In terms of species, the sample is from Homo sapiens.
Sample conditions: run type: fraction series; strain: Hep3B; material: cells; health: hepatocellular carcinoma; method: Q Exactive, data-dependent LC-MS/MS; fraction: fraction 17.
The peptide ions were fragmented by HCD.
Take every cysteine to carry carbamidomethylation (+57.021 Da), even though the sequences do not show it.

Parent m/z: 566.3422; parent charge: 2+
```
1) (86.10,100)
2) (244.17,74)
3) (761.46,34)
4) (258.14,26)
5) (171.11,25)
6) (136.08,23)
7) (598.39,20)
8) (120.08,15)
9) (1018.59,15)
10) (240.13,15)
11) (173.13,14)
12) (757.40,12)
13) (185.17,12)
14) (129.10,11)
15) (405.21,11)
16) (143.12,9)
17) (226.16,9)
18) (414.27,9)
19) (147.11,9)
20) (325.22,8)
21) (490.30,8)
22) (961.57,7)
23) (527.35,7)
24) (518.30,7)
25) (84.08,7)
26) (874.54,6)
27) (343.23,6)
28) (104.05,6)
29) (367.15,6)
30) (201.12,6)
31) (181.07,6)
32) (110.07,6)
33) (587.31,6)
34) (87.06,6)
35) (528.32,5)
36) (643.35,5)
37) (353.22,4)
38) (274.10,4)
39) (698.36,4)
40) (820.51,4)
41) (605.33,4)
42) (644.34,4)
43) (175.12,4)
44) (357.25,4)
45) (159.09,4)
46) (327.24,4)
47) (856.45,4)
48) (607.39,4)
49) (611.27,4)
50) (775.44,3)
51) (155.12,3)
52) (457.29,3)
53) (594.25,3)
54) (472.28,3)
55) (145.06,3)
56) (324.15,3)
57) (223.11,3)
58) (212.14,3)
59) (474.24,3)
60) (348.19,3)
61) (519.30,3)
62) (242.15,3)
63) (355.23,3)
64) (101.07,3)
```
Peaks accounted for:
147.11	y_1
244.17	y_2
357.25	y_3
414.27	y_4
527.35	y_5
598.39	y_6
761.46	y_7
874.54	y_8
961.57	y_9
1018.59	y_10
171.11	b_2
258.14	b_3
605.33	b_6
775.44	b_8
129.10	y_1-H2O
226.16	y_2-H2O
472.28	y_9-H2O 2+
240.13	b_3-H2O
353.22	b_4-H2O
587.31	b_6-H2O
143.12	a_2
145.06	internal GS
173.13	internal SL-CO
201.12	internal SL
242.15	internal ALG
348.19	internal LYA
355.23	internal ALGI
405.21	internal YALG
84.08	imm K-NH3
86.10	imm L/I
136.08	imm Y
Candidate: LGSLYALGIPK [high, 99%]
Elemental formula: C54H90N12O14 | Precursor error: -0.1 ppm | Share of listed intensity explained: 73% | Bonds covered: 10 of 10 | Protein: FAST kinase domain-containing protein 4 (TBRG4, Q969Z0) | Protein positions: 150-160 | Taxon: Homo sapiens | Stretches of unproven order: none